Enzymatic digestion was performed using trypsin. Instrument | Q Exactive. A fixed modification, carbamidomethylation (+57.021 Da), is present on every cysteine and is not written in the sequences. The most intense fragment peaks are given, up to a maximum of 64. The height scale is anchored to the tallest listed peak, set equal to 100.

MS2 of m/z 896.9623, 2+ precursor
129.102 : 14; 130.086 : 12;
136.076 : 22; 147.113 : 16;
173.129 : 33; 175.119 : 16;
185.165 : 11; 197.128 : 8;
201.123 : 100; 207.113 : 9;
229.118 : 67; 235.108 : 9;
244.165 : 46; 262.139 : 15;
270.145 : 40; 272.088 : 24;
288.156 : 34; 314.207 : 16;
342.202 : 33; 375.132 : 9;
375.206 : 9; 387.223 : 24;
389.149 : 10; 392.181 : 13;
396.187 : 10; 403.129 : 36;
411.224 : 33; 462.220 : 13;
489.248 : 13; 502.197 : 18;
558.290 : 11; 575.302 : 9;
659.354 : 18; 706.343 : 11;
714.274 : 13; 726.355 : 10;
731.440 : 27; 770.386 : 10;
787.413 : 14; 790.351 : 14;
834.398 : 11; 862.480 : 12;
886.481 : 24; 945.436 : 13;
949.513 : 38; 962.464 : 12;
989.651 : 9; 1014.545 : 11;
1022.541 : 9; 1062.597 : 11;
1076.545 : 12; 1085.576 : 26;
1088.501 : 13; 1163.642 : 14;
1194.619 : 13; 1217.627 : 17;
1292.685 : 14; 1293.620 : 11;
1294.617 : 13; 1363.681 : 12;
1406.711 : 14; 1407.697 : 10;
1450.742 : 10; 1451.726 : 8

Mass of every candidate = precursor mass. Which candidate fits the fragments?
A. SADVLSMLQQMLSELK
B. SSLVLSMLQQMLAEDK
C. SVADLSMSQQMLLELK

Candidate B. Series b and y, matched ions: 1 for A, 11 for B and 1 for C.

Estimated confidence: 0.99
Fragment assignments:
- y1-H2O, 129.10
- y1-NH3, 130.09
- y1, 147.11
- y2, 262.14
- b3-H2O, 270.15
- b3, 288.16
- b4, 387.22
- y4, 462.22
- y5, 575.30
- y6, 706.34
- y7, 834.40
- y8-NH3, 945.44
- y8, 962.46
- y11, 1293.62
- y11 13C, 1294.62
- y12, 1406.71
Probably mixed in: DILSFMAQVQGLNMPK (2+), giving b2 229.12, y2 244.17, b3 342.20, y3 375.21, y4 489.25, y6 659.35, y7 787.41, y8 886.48, y9 1014.55, y10 1085.58, y12 1363.68